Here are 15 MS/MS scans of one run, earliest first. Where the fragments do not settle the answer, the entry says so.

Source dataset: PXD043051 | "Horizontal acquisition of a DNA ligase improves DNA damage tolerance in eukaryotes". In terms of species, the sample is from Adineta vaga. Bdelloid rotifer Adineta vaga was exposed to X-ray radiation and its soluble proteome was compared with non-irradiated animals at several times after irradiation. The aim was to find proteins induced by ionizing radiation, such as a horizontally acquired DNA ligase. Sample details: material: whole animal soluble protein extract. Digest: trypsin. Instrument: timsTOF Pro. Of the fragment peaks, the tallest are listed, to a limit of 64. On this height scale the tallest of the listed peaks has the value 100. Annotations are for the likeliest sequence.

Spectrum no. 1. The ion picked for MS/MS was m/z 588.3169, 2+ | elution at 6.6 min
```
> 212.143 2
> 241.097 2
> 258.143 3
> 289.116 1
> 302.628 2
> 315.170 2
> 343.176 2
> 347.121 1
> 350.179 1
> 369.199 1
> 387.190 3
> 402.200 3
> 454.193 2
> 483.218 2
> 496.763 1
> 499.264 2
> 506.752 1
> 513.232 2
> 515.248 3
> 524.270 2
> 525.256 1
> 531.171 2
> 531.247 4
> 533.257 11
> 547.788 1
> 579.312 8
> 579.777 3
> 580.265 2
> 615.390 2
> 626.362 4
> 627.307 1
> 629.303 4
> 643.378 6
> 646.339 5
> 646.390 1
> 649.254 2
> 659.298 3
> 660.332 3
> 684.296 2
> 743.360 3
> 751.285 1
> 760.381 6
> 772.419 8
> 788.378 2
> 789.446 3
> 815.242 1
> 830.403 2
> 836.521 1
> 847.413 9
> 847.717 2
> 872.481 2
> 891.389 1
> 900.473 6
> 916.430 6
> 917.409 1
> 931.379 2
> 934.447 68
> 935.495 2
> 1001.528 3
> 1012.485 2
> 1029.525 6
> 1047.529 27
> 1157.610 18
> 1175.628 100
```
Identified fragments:
- 1175.628: precursor
- 934.447: y8
- 1047.529: y9
- 533.257: y4
- 847.413: y7
- 772.419: b7
- 579.312: precursor-H2O 2+
- 760.381: y6
- 916.430: y8-H2O
- 900.473: b8
- 643.378: b6
- 1029.525: b9
- 646.339: y5
- 1001.528: a9
- 402.200: ISSN internal
- 743.360: y6-NH3
- 258.143: y2-H2O
- 515.248: y4-H2O
- 387.190: y3-NH3
- 1012.485: b9-NH3
- 872.481: a8
- 524.270: y9 2+
- 506.752: b9-NH3 2+
- 289.116: SSN internal
Candidate: KISSNLEQEK
Estimated confidence: firm
Cleavages seen: 9 of 9

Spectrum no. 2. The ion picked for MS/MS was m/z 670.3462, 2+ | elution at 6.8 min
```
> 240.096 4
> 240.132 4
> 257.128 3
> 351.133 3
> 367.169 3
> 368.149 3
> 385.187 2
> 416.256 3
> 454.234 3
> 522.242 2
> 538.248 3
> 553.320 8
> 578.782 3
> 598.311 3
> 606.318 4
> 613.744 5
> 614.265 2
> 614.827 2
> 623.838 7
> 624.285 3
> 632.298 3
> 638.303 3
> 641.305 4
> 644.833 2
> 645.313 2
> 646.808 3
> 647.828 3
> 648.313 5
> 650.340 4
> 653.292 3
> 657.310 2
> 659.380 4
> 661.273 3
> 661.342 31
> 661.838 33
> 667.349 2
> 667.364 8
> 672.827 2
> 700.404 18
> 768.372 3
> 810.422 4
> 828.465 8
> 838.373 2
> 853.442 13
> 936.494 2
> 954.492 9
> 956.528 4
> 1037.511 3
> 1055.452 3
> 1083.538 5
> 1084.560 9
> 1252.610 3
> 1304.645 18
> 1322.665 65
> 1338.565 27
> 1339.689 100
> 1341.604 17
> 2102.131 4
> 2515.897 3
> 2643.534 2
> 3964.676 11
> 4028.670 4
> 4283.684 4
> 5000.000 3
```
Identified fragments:
- 1339.689: precursor
- 661.838: precursor-NH3 2+
- 661.342: precursor-H2O 2+
- 853.442: y6
- 954.492: y7
- 553.320: y4
- 667.364: y5
- 1083.538: y8
- 606.318: y9 2+
- 240.132: b2-NH3
- 650.340: y5-NH3
- 416.256: y3
- 1037.511: b8
- 385.187: b6-H2O 2+
Candidate: QKETWNHLQR
Estimated confidence: firm
Cleavages seen: 8 of 9

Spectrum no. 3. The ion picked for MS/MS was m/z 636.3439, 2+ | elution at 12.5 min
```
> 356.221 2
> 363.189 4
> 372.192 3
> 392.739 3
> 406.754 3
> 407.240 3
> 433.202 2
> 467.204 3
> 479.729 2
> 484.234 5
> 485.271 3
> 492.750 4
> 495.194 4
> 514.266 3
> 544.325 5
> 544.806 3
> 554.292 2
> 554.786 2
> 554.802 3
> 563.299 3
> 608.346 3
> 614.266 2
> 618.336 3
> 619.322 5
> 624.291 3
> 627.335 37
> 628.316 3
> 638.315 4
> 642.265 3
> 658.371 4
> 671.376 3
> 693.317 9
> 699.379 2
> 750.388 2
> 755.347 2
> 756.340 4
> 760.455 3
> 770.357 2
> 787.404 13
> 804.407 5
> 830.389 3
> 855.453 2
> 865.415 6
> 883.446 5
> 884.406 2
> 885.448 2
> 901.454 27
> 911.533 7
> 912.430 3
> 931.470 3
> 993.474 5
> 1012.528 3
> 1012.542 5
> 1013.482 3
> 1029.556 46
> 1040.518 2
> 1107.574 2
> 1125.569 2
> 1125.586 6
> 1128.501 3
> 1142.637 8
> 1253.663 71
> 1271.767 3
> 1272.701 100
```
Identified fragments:
- 1029.556: y8
- 627.335: precursor-H2O 2+
- 901.454: y7
- 787.404: y6
- 1142.637: y9
- 865.415: b7
- 1125.586: y9-NH3
- 544.325: y4
- 883.446: y7-H2O
- 495.194: NENH internal
- 658.371: y5
- 1012.528: y8-NH3
- 485.271: b4
- 563.299: b9 2+
- 1125.569: b9
- 1107.574: b9-H2O
- 554.292: b9-H2O 2+
Candidate: ELKNENHFLK
Estimated confidence: firm
Cleavages seen: 8 of 9

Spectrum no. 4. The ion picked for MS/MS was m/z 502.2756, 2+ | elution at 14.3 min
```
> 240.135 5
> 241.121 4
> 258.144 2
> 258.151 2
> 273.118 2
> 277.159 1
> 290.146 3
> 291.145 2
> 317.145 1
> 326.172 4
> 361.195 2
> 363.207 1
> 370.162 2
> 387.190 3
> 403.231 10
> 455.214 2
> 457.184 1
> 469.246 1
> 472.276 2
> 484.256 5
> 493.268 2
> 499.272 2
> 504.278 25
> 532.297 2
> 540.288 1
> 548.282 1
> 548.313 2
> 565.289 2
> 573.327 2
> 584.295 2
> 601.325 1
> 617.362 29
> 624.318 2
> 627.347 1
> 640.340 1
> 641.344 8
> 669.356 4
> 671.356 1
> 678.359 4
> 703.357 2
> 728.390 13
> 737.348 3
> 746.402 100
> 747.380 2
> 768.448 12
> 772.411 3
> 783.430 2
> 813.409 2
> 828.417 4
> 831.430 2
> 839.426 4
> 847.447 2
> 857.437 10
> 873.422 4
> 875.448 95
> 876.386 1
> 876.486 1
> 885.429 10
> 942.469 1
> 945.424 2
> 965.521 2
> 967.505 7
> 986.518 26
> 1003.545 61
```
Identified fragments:
- 746.402: y6
- 875.448: y7
- 1003.545: precursor
- 617.362: y5
- 504.278: y4
- 728.390: y6-H2O
- 403.231: y3
- 857.437: y7-H2O
- 240.135: b2-H2O
- 241.121: b2-NH3
- 290.146: y2
- 387.190: b3
- 493.268: precursor-H2O 2+
- 370.162: b3-NH3
- 258.144: b2
- 584.295: b5-NH3
- 573.327: a5
- 273.118: y2-NH3
- 601.325: b5
Candidate: KEELTLDR
Estimated confidence: good
Cleavages seen: 6 of 7

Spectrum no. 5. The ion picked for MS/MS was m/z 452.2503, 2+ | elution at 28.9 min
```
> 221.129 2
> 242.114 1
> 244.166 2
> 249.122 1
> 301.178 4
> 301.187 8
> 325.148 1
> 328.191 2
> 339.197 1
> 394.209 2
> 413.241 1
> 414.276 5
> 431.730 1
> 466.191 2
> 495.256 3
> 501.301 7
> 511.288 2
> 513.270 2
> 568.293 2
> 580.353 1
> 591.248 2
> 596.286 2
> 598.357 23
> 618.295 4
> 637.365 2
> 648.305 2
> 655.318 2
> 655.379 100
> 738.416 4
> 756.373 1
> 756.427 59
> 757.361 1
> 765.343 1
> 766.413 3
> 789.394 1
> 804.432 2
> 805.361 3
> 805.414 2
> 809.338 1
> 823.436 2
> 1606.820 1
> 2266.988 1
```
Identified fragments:
- 655.379: y6
- 756.427: y7
- 738.416: y7-H2O
- 328.191: y6 2+
- 244.166: y2
- 221.129: a2
- 637.365: y6-H2O
- 249.122: b2
Candidate: FTPNLSPK
Estimated confidence: tentative

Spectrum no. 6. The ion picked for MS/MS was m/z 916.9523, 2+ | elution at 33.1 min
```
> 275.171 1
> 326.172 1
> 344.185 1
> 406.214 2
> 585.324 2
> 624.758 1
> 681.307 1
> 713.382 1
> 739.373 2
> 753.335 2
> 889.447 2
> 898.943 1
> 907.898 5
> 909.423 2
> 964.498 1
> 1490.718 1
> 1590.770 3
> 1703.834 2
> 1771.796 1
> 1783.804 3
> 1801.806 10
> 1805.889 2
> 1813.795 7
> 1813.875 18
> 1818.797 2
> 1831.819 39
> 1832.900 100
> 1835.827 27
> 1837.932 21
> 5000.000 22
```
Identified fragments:
- 1832.900: precursor
- 1590.770: y13
- 585.324: b5
- 1703.834: y14
- 406.214: y3
- 326.172: b3-H2O
- 713.382: b6
- 964.498: b8
- 275.171: y2
- 344.185: b3
Candidate: EITLQQNHSQTFMQK
Estimated confidence: good
Cleavages seen: 8 of 14

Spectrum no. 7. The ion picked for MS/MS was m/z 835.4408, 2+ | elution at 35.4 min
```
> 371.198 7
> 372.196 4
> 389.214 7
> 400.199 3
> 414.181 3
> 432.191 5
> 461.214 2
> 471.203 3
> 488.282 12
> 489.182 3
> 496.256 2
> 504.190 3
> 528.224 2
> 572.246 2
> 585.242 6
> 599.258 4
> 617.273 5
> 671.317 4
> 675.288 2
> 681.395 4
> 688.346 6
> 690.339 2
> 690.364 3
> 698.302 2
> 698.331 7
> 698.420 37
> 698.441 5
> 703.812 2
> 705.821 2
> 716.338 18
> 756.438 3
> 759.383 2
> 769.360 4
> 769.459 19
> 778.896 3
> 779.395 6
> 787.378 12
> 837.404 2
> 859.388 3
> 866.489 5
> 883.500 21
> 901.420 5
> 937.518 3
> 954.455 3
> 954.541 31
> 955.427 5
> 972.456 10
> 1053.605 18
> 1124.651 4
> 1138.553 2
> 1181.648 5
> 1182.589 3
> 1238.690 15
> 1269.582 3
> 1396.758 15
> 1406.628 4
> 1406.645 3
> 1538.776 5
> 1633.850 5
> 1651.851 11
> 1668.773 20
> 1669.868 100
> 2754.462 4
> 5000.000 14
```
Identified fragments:
- 1669.868: precursor
- 1238.690: y13
- 1396.758: y15
- 488.282: y4
- 389.214: y3
- 779.395: y16 2+ isotope
- 432.191: b4
- 1538.776: y16-H2O
- 1181.648: y12
- 778.896: y16 2+
- 414.181: b4-H2O
- 471.203: b5-H2O
- 690.364: y15-NH3 2+
- 1182.589: b13
Candidate: LC(+57.02)GTGAAVANAPVVQNK
Estimated confidence: good
Cleavages seen: 6 of 16

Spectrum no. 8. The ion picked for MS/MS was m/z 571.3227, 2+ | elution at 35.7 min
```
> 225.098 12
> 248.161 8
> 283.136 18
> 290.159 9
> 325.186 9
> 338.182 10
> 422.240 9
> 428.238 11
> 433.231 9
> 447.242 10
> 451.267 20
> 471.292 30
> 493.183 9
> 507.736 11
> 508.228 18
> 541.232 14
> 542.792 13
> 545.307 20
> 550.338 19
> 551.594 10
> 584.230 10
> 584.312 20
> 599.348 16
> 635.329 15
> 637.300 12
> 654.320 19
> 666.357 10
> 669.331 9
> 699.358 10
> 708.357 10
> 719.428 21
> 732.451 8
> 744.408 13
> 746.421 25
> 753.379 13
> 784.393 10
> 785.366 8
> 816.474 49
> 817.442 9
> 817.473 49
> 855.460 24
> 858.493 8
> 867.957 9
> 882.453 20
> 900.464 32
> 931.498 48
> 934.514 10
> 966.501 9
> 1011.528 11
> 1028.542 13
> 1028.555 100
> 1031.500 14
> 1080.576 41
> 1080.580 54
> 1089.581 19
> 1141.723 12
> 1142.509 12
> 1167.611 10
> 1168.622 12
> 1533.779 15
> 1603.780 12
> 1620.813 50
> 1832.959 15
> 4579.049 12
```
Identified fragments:
- 1028.555: y9
- 931.498: y8
- 471.292: y4
- 746.421: y6
- 654.320: b6-NH3
- 599.348: y5
- 1011.528: y9-NH3
- 325.186: b3
- 817.442: y7
Candidate: IPNAFQPQVK
Estimated confidence: firm
Cleavages seen: 6 of 9

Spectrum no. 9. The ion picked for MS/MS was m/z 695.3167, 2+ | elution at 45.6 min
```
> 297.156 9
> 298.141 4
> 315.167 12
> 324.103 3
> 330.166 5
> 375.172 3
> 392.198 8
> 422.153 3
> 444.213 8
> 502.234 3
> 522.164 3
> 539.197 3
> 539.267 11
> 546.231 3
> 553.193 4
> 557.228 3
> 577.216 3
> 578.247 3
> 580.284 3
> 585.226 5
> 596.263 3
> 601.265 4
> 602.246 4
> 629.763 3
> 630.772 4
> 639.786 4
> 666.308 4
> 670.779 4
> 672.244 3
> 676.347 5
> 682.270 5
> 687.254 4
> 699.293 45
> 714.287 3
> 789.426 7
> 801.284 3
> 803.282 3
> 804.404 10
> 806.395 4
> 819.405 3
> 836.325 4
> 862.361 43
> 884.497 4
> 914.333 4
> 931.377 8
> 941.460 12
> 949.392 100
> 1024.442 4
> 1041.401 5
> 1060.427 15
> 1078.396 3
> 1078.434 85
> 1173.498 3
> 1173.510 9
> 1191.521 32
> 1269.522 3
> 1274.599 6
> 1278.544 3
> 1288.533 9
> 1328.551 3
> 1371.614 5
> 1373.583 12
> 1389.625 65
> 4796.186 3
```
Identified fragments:
- 1389.625: precursor
- 941.460: y7
- 804.404: y6
- 1274.599: y10
- 676.347: y5
- 330.166: y5-NH3 2+
- 580.284: y9 2+
- 546.231: y4-NH3
- 714.287: b6
Candidate: DDAFHQIEQMR
Estimated confidence: fair

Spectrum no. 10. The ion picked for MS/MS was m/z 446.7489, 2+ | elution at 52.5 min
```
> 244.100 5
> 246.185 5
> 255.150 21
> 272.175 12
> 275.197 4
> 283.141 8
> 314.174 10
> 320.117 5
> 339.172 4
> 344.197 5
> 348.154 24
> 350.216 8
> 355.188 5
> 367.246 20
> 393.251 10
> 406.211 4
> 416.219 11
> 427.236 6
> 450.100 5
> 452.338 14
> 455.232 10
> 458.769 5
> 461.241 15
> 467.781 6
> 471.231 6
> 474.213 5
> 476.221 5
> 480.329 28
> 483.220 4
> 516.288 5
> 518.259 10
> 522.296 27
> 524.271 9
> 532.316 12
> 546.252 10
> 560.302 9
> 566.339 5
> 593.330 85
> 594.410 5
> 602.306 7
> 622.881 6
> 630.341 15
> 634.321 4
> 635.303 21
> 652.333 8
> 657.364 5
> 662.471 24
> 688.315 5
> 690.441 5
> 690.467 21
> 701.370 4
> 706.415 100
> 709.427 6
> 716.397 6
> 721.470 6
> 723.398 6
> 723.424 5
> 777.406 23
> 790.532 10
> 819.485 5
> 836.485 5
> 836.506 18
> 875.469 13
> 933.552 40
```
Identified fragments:
- 706.415: y6
- 593.330: y5
- 522.296: y4
- 348.154: AEF internal
- 461.241: LAEF internal
- 272.175: a2
- 393.251: y3
- 314.174: LAE internal
- 246.185: y2
Candidate: WLAEFVK
Estimated confidence: good
Cleavages seen: 5 of 6

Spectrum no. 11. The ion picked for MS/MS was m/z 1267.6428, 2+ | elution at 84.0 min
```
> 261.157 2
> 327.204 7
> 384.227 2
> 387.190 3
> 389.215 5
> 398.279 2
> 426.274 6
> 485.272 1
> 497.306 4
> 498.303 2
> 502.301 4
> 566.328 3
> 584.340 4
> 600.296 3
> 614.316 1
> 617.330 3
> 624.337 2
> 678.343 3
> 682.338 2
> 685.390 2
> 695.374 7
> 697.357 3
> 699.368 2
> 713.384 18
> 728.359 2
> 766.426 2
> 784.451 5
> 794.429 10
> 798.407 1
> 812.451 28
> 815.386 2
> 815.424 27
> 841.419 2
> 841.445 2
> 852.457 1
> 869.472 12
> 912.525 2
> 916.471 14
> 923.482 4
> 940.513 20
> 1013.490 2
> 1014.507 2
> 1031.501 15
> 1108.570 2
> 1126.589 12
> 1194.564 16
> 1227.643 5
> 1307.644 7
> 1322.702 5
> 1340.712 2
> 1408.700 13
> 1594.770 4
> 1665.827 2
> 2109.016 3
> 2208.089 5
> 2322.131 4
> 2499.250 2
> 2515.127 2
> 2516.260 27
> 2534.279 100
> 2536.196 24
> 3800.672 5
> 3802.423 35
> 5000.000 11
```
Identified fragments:
- 2534.279: precursor
- 1194.564: y10
- 1031.501: y9
- 916.471: y8
- 1307.644: y11
- 1227.643: b13
- 1322.702: b14-H2O
- 2322.131: y22
- 1340.712: b14
- 1013.490: y9-H2O
- 1014.507: y9-NH3
- 261.157: y2
Candidate: VLM(+15.99)AGGLPAVSSQLYDPLTGTWNK
Estimated confidence: good
Cleavages seen: 6 of 23

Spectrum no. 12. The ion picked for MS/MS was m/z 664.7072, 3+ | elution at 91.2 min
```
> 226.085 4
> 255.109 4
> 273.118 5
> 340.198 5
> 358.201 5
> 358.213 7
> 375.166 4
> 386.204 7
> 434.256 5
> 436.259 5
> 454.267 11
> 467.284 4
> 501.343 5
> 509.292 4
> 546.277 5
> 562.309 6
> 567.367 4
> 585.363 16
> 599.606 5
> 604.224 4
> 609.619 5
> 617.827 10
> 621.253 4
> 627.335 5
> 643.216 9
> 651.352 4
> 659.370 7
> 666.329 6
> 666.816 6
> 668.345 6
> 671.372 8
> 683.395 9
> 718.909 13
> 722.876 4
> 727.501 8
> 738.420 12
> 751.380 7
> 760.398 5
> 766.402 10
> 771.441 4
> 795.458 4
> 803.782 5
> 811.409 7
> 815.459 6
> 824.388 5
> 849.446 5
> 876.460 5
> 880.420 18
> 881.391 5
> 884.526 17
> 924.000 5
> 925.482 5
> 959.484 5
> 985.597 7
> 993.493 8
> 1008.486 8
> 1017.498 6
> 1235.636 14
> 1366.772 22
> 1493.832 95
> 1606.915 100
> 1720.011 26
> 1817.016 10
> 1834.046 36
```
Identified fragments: nothing assigned
Candidate: unassigned

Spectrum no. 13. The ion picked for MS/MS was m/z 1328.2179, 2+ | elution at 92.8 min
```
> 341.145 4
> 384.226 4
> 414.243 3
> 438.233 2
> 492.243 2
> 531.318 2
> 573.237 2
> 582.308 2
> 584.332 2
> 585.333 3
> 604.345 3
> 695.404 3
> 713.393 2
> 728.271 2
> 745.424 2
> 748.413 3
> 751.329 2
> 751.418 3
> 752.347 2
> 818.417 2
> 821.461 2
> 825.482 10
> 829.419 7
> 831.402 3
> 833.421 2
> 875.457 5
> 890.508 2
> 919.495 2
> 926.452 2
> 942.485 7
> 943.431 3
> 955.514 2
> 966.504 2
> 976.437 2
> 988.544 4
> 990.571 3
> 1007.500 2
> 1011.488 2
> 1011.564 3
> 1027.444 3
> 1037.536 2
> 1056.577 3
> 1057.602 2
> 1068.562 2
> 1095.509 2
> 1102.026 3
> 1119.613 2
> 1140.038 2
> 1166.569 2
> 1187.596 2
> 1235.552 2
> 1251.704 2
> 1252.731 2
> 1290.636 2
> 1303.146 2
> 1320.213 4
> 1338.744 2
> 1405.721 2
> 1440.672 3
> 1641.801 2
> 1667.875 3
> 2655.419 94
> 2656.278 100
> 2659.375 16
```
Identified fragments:
- 2655.419: precursor
- 825.482: b8
- 942.485: y8
- 829.419: y7
- 988.544: b9
- 341.145: b4-NH3
- 1667.875: y15
- 1251.704: y11
- 1068.562: b10-NH3
- 1338.744: y12
- 584.332: b6
Candidate: SNGVLIQLYPTMSPVLLPNSQLDR
Estimated confidence: fair

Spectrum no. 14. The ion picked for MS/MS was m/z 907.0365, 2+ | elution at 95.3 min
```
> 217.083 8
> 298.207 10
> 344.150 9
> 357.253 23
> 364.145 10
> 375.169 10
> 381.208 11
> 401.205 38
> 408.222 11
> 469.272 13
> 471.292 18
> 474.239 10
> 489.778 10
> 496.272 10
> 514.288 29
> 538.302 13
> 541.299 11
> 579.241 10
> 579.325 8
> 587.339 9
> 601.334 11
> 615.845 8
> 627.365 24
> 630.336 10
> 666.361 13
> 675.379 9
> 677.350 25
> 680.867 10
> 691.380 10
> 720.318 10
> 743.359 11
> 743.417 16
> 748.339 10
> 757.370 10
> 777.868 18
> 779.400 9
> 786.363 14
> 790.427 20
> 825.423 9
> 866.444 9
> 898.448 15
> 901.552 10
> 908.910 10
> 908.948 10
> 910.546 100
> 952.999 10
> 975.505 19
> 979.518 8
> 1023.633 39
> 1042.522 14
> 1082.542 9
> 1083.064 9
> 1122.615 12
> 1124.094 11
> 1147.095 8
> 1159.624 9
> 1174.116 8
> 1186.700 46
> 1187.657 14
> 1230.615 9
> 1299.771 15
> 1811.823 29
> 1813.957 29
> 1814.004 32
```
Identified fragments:
- 910.546: y8
- 1186.700: y10
- 1023.633: y9
- 401.205: b4
- 514.288: b5
- 627.365: b6
- 790.427: b7
- 1299.771: y11
- 496.272: b5-H2O
- 217.083: b2
Candidate: SEALILYIPQLVQAVR
Estimated confidence: good
Cleavages seen: 6 of 15

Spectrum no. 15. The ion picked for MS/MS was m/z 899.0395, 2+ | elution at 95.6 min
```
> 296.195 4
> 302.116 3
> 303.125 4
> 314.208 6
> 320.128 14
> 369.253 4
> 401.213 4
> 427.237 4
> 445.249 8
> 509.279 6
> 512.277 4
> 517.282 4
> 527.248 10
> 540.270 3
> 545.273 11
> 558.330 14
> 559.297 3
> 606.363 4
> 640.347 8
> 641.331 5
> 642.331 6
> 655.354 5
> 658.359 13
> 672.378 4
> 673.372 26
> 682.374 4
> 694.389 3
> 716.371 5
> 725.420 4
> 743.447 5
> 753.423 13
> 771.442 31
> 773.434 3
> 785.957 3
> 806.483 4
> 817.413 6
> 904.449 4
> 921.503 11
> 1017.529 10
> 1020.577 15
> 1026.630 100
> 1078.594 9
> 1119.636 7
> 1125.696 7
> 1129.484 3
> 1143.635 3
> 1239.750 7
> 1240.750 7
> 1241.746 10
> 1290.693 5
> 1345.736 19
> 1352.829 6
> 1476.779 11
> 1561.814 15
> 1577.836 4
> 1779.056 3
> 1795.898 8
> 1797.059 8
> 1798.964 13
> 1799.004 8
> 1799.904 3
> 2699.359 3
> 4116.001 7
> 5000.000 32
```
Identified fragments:
- 1026.630: b9
- 771.442: y6
- 558.330: b5
- 753.423: y6-H2O
- 1241.746: y10 2nd isotope
- 445.249: b4
- 1240.750: y10 isotope
- 1125.696: y9
- 1239.750: y10
- 1352.829: y11
- 655.354: b6-NH3
- 427.237: b4-H2O
- 672.378: b6
Candidate: LSMILNKILPEIREK
Estimated confidence: fair